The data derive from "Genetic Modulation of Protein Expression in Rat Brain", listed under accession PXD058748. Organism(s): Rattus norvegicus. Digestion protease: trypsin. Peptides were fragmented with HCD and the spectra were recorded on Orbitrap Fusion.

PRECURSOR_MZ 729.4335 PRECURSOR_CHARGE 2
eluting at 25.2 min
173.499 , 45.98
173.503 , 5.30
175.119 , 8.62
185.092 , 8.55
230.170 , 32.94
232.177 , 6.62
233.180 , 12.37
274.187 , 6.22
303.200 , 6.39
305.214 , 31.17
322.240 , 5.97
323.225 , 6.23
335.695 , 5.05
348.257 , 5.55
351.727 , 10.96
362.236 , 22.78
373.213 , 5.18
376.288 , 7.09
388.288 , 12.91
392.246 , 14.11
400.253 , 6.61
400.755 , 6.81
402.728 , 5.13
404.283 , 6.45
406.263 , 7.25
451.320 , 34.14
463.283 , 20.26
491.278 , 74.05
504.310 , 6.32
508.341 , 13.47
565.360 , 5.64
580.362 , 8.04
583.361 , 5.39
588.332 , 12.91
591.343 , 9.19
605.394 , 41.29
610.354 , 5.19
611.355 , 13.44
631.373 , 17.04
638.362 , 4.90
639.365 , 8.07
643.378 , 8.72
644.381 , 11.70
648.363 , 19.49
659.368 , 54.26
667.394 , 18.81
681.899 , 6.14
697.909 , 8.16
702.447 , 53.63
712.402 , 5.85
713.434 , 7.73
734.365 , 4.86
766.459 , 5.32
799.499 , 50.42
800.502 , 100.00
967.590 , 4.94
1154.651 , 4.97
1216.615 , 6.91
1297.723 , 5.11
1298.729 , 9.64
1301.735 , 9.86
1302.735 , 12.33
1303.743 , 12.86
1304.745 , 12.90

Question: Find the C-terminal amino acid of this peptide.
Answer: Lysine, K.

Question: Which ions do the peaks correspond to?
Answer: y1 +K(+304.21) = 451.320, y2 +G = 508.341, y3 +P = 605.394, y4 +P = 702.447, y4 2+ = 351.727, y5 +P = 799.499, y5 2+ = 400.253, y7 +PA = 967.590, b1 +(+304.21)-G = 362.236, b2 +E = 491.278, b3 +P = 588.332, b4 +A = 659.368, a2 = 463.283, a4 = 631.373, cleaved tag = 305.214, y5 2+ M+1 = 400.755

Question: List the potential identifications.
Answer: (+304.21)-GEPAPPPGK(+304.21) (0.99)

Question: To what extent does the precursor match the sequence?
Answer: We calculate m/z 729.4340, so the error is -0.7 ppm.

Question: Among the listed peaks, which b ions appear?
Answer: b1, b2, b3 and b4.

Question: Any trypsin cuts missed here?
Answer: It has none.